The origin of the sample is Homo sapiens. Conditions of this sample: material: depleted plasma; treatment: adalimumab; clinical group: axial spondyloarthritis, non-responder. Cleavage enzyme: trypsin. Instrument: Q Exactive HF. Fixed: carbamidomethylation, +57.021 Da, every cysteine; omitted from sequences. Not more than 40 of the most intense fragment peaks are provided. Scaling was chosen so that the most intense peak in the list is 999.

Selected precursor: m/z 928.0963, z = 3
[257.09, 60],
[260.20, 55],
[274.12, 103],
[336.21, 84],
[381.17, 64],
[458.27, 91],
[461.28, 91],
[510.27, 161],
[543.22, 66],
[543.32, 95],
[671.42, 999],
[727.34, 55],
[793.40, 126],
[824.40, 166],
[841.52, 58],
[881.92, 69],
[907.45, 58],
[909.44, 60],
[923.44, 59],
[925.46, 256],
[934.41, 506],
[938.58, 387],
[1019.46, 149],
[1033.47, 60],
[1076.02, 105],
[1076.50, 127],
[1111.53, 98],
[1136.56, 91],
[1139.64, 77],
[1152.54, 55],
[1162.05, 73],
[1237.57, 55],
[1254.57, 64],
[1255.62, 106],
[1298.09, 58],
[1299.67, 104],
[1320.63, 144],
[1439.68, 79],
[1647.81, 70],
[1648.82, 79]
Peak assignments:
- 461.28: y4
- 671.42: y6 +PI
- 336.21: y6^2
- 841.52: y8 +GI
- 938.58: y9 +P
- 1139.64: y11 +SN
- 1299.67: y12 +C
- 1647.81: y16
- 824.40: y16^2
- 881.92: y17^2 +N[+0.9840]
- 1019.46: y19^2 +CD
- 1076.02: y20^2 +I
- 1111.53: y21^2 +A
- 1162.05: y22^2 +T
- 1254.57: y24^2 +GQ
- 1298.09: y25^2 +S
- 274.12: b2 +WS
- 543.22: b5-NH3
- 727.34: b7-NH3
- 1648.82: y16 M+1
Sequence: WSGQTAICDN[+0.9840]GAGYCSNPGIPIGTRK with an M+1 precursor
Reliability: probable
Could also be: none found
PTMs: deamidation on N10
Elemental formula: C117H181N35O40S2
Calculated mass: 2780.2646 Da
Share of listed intensity explained: 56%
Protein: Complement factor B (CFB, P00751)
Residues: 151-176
Observed mass: 2781.267 Da (M+1 peak)
Order not shown by the fragments: G3-Q4, C8-D9, G11-Y14, S16-N17, G19-I20, P21-I22, G23-K26